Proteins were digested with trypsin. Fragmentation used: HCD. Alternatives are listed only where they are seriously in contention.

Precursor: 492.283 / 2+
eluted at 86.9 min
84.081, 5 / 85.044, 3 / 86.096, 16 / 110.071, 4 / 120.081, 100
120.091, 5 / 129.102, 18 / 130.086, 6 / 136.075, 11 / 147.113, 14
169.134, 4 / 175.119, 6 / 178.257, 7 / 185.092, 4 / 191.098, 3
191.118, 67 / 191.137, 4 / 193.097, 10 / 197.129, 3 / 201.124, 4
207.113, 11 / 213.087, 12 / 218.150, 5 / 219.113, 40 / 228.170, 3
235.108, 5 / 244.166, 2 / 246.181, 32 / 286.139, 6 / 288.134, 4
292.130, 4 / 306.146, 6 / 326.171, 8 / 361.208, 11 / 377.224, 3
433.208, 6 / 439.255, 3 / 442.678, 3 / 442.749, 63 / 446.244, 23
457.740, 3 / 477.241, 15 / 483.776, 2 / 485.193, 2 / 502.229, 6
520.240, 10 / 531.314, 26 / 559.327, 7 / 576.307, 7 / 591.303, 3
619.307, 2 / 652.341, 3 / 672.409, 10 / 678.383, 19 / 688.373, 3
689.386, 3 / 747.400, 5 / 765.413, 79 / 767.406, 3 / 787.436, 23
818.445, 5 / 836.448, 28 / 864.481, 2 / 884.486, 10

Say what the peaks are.
y1 +K (147.113) | y2 +A (218.150) | y4 +PM (446.244) | y5 +L (559.327) | y6 +L (672.409) | y7 +D (787.436) | y8 +P (884.486) | y8^2 (442.749) | b2 +VP (197.129) | y1-H2O (129.102) | y1-NH3 (130.086) | y2-NH3 (201.124) | a2 (169.134) | precursor-NH3^2 (483.776) | int. PDL (326.171) | int. PDLL (439.255) | immonium K-NH3 (84.081) | immonium L/I (86.096)

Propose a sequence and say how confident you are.
1. VPDLLPMAK 99%
Probable second peptide in the scan: FASFGIDVK (2+, m/z 492.26): b2 (219.113) | y2 (246.181) | b3 (306.146) | y3 (361.208) | y5 (531.314) | y6 (678.383) | y7 (765.413) | y8 (836.448)